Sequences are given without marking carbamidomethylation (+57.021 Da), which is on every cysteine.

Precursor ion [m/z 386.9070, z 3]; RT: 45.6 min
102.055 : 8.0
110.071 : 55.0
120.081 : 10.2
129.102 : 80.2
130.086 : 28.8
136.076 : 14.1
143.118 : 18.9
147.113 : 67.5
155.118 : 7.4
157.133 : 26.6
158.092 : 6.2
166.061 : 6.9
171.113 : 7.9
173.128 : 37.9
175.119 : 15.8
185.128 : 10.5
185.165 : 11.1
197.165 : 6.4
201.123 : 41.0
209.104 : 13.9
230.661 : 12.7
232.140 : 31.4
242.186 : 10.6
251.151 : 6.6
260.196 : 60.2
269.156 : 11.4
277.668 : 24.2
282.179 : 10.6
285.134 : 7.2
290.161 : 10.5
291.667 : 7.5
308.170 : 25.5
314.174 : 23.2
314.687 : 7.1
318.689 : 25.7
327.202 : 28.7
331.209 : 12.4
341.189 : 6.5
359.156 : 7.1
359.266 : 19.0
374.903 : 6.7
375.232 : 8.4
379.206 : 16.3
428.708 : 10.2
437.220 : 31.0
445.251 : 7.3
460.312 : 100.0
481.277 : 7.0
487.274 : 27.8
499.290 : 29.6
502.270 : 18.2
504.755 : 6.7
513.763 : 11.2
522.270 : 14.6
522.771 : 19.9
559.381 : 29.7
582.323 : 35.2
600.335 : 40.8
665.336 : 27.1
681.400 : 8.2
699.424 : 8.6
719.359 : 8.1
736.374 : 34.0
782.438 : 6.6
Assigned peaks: 147.11 y1; 260.20 y2; 359.27 y3; 460.31 y4; 230.66 y4++; 559.38 y5; 242.19 b2; 499.29 b5; 600.34 b6; 129.10 y1-H2O; 130.09 y1-NH3; 481.28 b5-H2O; 582.32 b6-H2O; 291.67 b6-H2O++; 782.44 b8-H2O; 359.16 int(AEGT); 102.06 imm E
Sequence: KLAEGTVTVIK
Probability correct: 99%
Formula: C52H95N13O16; Monoisotopic mass: 1157.7020 Da; Precursor error: -2.4 ppm; Share of listed intensity explained: 41%; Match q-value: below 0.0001; Neutral mass: 1157.699 Da; Order not fixed by the main ion series: K1-L2, A3-G5
Probable co-eluting peptide: LGIHAYGNVGR (3+, m/z 386.21): 171.11 b2; 175.12 y1; 232.14 y2; 331.21 y3; 445.25 y4; 502.27 y5; 665.34 y6; 736.37 y7

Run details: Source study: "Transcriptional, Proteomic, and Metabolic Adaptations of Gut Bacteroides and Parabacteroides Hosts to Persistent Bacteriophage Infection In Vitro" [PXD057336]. Enzyme: trypsin. The fragmentation method was HCD, and the measurements were made on Orbitrap Exploris 480.